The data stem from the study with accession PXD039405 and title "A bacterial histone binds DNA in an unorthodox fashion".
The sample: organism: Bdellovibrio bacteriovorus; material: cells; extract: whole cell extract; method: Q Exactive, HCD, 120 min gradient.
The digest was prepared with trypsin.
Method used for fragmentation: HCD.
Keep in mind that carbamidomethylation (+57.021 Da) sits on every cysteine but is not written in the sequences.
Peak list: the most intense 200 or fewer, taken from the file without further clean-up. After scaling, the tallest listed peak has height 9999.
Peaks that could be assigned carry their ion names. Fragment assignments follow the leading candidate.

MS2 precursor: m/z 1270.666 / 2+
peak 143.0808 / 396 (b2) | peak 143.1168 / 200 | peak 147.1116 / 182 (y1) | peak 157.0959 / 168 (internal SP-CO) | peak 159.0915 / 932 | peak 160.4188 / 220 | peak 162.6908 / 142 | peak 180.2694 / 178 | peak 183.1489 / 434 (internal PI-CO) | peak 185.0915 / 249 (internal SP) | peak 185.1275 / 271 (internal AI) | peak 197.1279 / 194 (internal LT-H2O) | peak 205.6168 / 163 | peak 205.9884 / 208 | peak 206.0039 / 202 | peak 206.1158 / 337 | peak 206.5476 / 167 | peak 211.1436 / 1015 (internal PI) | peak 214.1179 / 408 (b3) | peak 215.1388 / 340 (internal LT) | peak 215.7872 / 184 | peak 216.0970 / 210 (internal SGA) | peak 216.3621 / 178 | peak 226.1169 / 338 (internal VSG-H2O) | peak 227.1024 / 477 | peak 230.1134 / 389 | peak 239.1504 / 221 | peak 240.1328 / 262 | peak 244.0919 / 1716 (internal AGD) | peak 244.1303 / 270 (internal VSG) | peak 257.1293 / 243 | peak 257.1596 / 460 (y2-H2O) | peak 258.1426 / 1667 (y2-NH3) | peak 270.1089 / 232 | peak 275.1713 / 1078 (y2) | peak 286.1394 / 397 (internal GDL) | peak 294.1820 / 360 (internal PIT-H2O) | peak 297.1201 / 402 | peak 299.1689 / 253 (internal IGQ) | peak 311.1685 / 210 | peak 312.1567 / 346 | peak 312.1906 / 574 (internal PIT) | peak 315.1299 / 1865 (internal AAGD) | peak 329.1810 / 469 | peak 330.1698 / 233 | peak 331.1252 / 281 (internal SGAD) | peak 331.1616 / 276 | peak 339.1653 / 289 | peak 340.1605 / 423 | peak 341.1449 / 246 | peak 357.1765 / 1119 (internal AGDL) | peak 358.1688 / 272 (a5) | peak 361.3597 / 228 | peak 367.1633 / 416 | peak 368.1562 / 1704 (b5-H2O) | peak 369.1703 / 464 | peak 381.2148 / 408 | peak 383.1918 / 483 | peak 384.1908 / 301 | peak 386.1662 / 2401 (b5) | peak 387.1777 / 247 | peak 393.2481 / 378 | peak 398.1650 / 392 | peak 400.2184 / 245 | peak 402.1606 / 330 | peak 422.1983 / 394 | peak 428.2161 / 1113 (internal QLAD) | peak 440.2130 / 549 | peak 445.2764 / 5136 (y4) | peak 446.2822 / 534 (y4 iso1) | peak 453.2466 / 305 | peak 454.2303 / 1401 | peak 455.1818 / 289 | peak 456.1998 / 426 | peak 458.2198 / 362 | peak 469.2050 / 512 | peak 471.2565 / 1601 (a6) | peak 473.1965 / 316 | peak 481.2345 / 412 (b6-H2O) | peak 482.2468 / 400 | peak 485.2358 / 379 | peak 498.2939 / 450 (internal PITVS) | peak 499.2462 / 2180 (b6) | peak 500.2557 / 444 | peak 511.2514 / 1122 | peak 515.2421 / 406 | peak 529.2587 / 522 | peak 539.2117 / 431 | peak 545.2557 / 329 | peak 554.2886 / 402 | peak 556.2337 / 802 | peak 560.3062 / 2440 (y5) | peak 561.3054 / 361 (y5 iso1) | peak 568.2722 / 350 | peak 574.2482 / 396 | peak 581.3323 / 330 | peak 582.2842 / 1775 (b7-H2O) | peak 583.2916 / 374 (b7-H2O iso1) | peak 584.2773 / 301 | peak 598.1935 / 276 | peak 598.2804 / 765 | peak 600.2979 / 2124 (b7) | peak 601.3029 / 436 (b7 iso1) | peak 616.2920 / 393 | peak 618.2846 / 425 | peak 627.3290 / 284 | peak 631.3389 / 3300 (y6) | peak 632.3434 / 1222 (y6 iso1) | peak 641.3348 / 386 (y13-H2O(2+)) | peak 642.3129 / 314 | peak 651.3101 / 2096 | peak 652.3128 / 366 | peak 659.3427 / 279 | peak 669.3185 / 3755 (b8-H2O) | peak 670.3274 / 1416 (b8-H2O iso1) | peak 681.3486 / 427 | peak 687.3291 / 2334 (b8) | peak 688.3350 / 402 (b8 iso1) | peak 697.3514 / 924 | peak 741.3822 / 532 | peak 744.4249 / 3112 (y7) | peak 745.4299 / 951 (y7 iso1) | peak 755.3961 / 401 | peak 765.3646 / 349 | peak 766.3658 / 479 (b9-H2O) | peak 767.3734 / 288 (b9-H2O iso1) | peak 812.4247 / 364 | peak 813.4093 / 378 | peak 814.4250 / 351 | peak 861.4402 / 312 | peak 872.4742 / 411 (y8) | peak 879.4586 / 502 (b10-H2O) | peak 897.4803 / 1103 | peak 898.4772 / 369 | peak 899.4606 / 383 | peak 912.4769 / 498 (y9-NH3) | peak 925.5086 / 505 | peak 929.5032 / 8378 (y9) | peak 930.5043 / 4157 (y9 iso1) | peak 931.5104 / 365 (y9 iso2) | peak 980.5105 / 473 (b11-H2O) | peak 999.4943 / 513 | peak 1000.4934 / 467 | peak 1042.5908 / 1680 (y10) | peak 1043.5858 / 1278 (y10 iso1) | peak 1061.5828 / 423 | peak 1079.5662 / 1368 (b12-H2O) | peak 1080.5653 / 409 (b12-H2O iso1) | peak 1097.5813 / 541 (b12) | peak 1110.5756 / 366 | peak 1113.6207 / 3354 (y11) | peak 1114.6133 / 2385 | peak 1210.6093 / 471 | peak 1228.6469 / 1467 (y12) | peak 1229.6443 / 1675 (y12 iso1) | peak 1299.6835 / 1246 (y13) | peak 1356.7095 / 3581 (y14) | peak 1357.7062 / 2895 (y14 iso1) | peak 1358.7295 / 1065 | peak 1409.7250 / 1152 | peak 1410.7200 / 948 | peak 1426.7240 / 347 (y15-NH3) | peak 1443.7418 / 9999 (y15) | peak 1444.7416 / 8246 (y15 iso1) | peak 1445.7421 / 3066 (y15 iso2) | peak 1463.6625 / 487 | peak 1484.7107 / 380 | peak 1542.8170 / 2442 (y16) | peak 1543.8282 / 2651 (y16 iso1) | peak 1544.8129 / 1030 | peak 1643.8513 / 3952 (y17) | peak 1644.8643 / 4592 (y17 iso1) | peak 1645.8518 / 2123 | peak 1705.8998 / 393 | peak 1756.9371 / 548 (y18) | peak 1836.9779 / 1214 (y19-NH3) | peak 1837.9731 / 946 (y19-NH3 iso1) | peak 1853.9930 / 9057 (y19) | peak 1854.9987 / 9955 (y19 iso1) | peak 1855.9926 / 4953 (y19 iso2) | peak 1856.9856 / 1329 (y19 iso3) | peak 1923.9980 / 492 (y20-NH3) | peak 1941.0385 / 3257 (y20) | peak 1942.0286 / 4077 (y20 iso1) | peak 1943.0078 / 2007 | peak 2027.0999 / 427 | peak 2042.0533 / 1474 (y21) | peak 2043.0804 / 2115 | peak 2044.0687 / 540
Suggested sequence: AAAGDLTSPITVSGADAIGQLADGIQK
Estimated confidence: 99%
Mods: none | Monoisotopic mass: 2539.3130 Da | Intensity explained: 76% | Bonds covered: 23 of 26 | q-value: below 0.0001 | Taxon: Bdellovibrio bacteriovorus | Neutral mass: 2539.317 Da | Residues whose order the peaks leave open: G4-D5, G24-I25